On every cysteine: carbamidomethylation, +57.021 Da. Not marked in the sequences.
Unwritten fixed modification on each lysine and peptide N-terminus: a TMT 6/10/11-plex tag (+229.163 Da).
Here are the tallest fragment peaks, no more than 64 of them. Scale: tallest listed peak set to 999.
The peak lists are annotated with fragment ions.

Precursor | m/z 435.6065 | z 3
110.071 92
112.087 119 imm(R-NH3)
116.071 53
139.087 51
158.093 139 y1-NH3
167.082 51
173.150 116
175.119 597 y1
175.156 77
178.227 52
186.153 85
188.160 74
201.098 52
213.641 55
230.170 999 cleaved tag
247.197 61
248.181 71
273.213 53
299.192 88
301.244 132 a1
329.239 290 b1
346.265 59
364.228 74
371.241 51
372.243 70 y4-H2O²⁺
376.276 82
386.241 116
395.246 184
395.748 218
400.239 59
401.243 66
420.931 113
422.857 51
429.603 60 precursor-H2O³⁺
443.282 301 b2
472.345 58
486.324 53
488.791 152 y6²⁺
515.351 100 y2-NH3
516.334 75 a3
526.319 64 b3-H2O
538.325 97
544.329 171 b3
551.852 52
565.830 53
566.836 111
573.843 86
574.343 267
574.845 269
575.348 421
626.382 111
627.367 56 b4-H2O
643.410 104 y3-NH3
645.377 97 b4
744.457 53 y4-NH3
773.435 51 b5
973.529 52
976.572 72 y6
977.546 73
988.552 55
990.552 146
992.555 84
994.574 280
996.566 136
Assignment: VNTTQKR
Conf.: 0.99
Modifications: only the fixed ones | Chemical formula: C50[13C]8H103N15[15N]2O16 | Monoisotopic mass: 1303.7978 Da | Error: -0.1 ppm | From protein: Large ribosomal subunit protein uL4 (Rpl4, Q9D8E6) | Location: 115-121 | Organism: Mus musculus | Precursor neutral mass: 1303.798 Da | Residues the ladder does not order: none

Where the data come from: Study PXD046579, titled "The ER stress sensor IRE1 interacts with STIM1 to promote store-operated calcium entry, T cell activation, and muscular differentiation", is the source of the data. Species sampled: Mus musculus. Phosphoproteomic comparison of IRE1 knockout mouse embryonic fibroblasts with knockout cells re-expressing HA-tagged IRE1, grown in 25 mM glucose medium. Biological replicates of both genotypes were TMT-labelled, pooled and analysed in a single multiplexed run after phosphopeptide enrichment. Sample details: strain: mouse embryonic fibroblasts; material: cells; medium: 25 mM glucose medium; extract: Fe-NTA phosphopeptide enrichment; mixed genotypes: IRE1 knockout and IRE1 knockout with IRE1-HA re-expression. Enzymatic digestion was performed using trypsin. The peptide ions were fragmented by HCD; the mass spectrometer was Orbitrap Fusion Lumos.